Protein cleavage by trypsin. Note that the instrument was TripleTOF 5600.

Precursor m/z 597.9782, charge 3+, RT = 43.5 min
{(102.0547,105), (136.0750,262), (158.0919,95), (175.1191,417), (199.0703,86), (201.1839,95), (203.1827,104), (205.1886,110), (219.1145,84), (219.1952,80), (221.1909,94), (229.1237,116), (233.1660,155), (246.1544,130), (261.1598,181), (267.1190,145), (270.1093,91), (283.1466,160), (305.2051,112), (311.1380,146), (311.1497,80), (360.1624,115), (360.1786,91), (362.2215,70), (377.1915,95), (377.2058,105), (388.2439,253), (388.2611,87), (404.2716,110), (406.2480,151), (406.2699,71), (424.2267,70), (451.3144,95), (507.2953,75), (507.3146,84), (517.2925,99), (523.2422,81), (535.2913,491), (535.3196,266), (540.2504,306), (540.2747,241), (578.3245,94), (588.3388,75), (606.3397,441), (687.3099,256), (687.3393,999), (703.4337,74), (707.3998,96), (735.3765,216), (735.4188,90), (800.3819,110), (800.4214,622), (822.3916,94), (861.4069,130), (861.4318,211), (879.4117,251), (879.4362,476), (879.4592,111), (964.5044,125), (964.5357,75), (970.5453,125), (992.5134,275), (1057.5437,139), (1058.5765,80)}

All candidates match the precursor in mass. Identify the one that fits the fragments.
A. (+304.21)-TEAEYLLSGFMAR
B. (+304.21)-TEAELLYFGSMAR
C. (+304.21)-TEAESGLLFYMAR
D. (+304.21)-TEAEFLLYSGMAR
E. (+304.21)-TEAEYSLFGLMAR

Option C. Per candidate, the matched b and y ions number 6 for A, 6 for B, 11 for C, 6 for D and 6 for E.

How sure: 0.99
Peak labels:
y5: 687.3393
y6: 800.4214
b2: 535.2913
b6: 879.4362
b3: 606.3397
y1: 175.1191
y4: 540.2504
b7: 992.5134
immonium Y: 136.0750
b4: 735.3765
b6-H2O: 861.4318
int(LF): 261.1598
int(FY): 311.1380
y9: 1057.5437
y2: 246.1544
y2-NH3: 229.1237
y3-NH3: 360.1624
immonium E: 102.0547
b2-H2O: 517.2925
y1-NH3: 158.0919
y3: 377.1915
a2: 507.3146
y4-NH3: 523.2422
b3-H2O: 588.3388